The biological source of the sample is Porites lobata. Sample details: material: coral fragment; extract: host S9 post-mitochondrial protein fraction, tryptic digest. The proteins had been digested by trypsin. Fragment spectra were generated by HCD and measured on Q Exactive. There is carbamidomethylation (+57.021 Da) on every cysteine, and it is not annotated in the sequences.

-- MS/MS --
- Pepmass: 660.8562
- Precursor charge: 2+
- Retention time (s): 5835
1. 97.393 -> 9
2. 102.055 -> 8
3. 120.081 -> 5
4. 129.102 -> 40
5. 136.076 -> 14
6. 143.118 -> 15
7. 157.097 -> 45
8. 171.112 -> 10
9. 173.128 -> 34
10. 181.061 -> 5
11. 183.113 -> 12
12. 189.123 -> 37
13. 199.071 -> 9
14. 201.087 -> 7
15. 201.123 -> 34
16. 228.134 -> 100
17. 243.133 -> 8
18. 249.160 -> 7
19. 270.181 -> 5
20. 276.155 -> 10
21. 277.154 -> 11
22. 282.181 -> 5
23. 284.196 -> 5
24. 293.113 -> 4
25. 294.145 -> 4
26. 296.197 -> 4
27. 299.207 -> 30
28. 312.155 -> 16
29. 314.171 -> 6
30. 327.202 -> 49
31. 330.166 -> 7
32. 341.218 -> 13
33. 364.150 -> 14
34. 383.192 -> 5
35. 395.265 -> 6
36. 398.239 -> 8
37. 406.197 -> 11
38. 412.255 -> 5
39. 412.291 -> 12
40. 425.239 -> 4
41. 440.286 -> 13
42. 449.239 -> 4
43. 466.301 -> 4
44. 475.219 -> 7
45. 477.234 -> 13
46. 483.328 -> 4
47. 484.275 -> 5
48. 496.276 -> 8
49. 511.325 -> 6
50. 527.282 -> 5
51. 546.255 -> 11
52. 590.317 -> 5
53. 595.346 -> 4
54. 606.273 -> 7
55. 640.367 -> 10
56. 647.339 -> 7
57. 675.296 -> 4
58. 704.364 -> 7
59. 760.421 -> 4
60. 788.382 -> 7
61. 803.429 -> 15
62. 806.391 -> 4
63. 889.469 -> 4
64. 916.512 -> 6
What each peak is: {"228.134": "b_3", "327.202": "b_4", "157.097": "b_2", "129.102": "a_2", "189.123": "y_2", "201.123": "internal SL", "173.128": "internal SL-CO", "299.207": "a_4", "312.155": "internal LES-H2O", "803.429": "b_8", "136.076": "imm(Y)", "364.150": "internal AEY", "477.234": "internal IAEY", "440.286": "b_5", "412.291": "a_5", "183.113": "internal SL-H2O", "277.154": "internal YL", "406.197": "internal EYL", "171.112": "y_2-H2O", "276.155": "y_3", "640.367": "b_7", "243.133": "internal LE", "102.055": "imm(E)", "330.166": "internal LES", "249.160": "internal YL-CO", "201.087": "internal AE", "511.325": "b_6", "916.512": "b_9", "314.171": "internal IAE", "284.196": "internal AVI", "270.181": "internal VAV", "483.328": "a_6", "293.113": "internal EY"}
Leading candidate: GVAVIAEYLESLG
Chance of being right: 99%
Not ruled out: none close
PTMs: none | Molecular formula: C60H97N13O20 | Calculated monoisotopic mass: 1319.6973 Da | Error: +0.4 ppm | Intensity explained: 76% | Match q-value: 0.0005 | Protein match: Profilin (PLOB_00014930, A0ABN8NEQ9) | Location: 127-139 | Taxon: Porites lobata | Measured neutral mass: 1319.698 Da | Specificity: one end was not made by the enzyme | Residues whose order the peaks leave open: G1-V2, L12-G13